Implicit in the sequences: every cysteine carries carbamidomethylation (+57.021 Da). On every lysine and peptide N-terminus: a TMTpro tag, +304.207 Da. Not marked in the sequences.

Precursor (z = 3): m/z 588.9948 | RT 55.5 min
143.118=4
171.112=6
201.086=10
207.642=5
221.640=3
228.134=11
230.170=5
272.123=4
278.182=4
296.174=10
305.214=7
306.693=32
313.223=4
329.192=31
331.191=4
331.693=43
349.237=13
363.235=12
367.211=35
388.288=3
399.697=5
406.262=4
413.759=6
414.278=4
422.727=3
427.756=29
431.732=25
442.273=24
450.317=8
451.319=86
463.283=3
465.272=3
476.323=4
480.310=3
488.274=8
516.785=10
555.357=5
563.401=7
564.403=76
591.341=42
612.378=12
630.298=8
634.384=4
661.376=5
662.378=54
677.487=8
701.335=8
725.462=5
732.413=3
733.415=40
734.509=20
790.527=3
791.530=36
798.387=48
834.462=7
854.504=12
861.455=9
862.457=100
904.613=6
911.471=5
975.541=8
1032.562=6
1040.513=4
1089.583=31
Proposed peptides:
1) HLGLEIPAWDGPR: 99%
Modifications: only the fixed ones | Molecular formula: C75[13C]7H126N20[15N]2O21 | Calculated mass: 1763.9643 Da | Intensity explained: 25% | Bonds covered: 10 of 12 | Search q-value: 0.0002 | Protein match: NAD-dependent protein deacylase sirtuin-6 (SIRT6, Q8N6T7) | Protein positions: 268-280 | Species: Homo sapiens | Residues the ladder does not order: G11-R13
Ions assigned:
- 221.640: b1++
- 278.182: b2++
- 305.214: cleaved tag
- 306.693: b3++
- 329.192: y3
- 363.235: b4++
- 399.697: y7++
- 414.278: a1
- 427.756: b5++
- 442.273: b1
- 555.357: b2
- 612.378: b3
- 630.298: y5
- 661.376: b9++
- 701.335: y6
- 725.462: b4
- 798.387: y7
- 854.504: b5
- 911.471: y8
- 1040.513: y9
Probable co-eluting peptide: TGQAAELGGLLK (3+, m/z 589.36): y1 451.319, b2 463.283, y2 564.403, b3 591.341, b4 662.378, y3 677.487, b5 733.415, y4 734.509, y5 791.530, b6 862.457, y6 904.613, b7 975.541, b8 1032.562, b9 1089.583

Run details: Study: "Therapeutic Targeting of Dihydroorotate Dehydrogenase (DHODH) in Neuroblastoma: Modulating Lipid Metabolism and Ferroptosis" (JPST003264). Sample organism: Homo sapiens. Sample conditions: strain: SK-N-BE(2)C; material: cells; medium: DMEM with 10% fetal bovine serum; mixed conditions: Regorafenib vs DMSO vehicle, DHODH shRNA knockdown vs LacZ control; fraction: fraction 7. Proteins were proteolysed with trypsin. Instrument: Orbitrap Fusion Lumos, HCD.